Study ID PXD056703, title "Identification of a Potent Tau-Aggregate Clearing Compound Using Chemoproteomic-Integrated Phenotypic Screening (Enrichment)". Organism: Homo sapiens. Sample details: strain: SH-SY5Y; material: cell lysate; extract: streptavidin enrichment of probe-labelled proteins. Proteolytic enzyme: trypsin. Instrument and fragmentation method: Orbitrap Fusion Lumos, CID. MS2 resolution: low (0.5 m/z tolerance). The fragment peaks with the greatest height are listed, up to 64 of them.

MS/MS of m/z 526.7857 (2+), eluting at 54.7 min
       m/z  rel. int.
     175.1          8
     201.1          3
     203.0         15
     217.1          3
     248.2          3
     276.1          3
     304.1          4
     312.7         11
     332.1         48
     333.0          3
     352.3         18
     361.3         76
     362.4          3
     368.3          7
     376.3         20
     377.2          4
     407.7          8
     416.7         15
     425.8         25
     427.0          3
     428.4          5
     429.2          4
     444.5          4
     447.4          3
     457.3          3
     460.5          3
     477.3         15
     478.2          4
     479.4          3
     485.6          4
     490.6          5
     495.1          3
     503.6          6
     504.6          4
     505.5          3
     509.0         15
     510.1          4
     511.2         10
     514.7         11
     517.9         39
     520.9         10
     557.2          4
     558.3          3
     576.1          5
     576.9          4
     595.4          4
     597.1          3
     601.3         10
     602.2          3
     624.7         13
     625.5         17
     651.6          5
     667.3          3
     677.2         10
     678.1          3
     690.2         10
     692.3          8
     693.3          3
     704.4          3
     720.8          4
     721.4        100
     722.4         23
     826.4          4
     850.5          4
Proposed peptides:
- MAEPFTK[TMT6plex] (confidence 98%)
Modified residues: a TMT 6/10/11-plex tag on K7
Elemental formula: C45[13C]4H78N9[15N]O13S
Calculated monoisotopic mass: 1051.5575 Da
Explained intensity: 65%
Source protein: Exportin-5 (XPO5, Q9HAV4)
Species: Homo sapiens
Measured neutral mass: 1051.557 Da
Order not shown by the fragments: M1-A2
Peak labels: 175.1 (a2) | 203.0 (b2) | 304.1 (a3) | 332.1 (b3) | 352.3 (y4-18(2+)) | 361.3 (y4(2+)) | 376.3 (y1) | 377.2 (y1 isotope) | 416.7 (y5-18(2+)) | 425.8 (y5(2+)) | 429.2 (b4) | 477.3 (y2) | 478.2 (y2 isotope) | 517.9 (parent-18(2+)) | 576.1 (b5) | 677.2 (b6) | 678.1 (b6 isotope) | 704.4 (y4-17) | 721.4 (y4) | 722.4 (y4 isotope) | 850.5 (y5)